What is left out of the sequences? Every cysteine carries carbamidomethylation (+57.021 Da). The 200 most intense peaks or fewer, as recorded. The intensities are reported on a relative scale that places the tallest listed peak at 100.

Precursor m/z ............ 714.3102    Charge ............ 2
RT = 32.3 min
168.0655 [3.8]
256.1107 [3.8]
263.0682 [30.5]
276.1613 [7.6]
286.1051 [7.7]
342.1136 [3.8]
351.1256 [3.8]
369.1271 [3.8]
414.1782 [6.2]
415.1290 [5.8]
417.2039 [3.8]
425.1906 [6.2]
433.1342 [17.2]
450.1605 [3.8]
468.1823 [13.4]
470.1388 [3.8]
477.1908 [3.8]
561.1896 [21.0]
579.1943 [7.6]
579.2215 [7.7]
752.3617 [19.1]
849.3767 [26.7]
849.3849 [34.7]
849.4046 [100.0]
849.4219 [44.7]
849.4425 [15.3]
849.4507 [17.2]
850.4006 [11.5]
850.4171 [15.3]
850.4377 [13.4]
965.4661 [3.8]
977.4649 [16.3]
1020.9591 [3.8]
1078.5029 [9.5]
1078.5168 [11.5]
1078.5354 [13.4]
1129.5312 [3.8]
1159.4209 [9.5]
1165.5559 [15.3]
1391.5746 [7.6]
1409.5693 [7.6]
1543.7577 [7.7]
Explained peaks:
m/z 263.07: b2
m/z 276.16: y2
m/z 433.13: b4-H2O
m/z 561.19: b5-H2O
m/z 579.19: b5
m/z 752.36: y6
m/z 849.40: y7
m/z 977.46: y8
m/z 1078.52: y9
m/z 1165.56: y10
Interpretation: M[+15.9949]DSTQPPYSETR, 0.99
Modified residues: oxidation on M1; Monoisotopic mass: 1426.6035 Da; Protein match: Translation elongation factor 1-alpha (D915_010914, A0A4E0QUC0); Residues: 188-199

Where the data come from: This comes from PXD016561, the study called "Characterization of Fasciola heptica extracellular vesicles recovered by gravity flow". Organism of origin: Fasciola hepatica. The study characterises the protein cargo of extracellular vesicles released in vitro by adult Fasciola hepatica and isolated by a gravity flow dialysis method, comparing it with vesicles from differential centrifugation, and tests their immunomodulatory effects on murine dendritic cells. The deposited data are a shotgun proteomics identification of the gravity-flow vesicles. Extracellular vesicles from 5 h adult worm excretory-secretory culture, concentrated by gravity flow dialysis (1000 kDa) and 0.2 µm filtered; in-solution trypsin digestion, C18 stage tip, nanoLC-ESI-MS/MS on Orbitrap Fusion, Mascot/Scaffold search. Recorded for this sample: material: extracellular vesicles from excretory-secretory products; time: adult stage, 5 h culture; extract: gravity flow dialysis isolation. Proteins were proteolysed with trypsin.